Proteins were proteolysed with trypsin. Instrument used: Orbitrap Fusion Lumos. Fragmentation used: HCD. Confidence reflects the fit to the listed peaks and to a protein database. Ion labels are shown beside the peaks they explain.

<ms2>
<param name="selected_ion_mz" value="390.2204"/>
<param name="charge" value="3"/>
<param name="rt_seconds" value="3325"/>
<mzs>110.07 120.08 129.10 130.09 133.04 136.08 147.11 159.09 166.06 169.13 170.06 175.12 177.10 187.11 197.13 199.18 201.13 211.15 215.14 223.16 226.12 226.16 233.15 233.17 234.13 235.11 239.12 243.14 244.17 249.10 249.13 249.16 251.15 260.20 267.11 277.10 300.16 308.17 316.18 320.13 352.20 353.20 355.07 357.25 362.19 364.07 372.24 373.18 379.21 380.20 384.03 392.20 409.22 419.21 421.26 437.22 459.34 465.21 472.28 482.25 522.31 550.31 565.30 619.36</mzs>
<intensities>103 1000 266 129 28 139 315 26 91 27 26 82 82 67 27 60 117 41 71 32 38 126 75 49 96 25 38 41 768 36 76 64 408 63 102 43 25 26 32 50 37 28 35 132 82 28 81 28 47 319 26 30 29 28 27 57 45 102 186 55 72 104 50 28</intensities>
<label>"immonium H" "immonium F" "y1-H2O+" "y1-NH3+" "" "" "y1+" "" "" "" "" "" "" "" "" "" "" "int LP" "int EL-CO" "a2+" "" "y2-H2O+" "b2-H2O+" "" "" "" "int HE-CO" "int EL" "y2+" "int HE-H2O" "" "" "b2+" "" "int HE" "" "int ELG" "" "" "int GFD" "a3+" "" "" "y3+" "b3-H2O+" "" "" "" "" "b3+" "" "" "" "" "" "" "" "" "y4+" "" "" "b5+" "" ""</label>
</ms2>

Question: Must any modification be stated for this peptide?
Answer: Negative.

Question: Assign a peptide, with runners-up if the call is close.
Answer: LHELGFDLPK
Confidence: 99%

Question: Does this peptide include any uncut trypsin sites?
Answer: No.

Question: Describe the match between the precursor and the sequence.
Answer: Expected m/z 390.2169; deviation +9.0 ppm.

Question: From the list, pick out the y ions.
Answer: y1, y2, y3 and y4.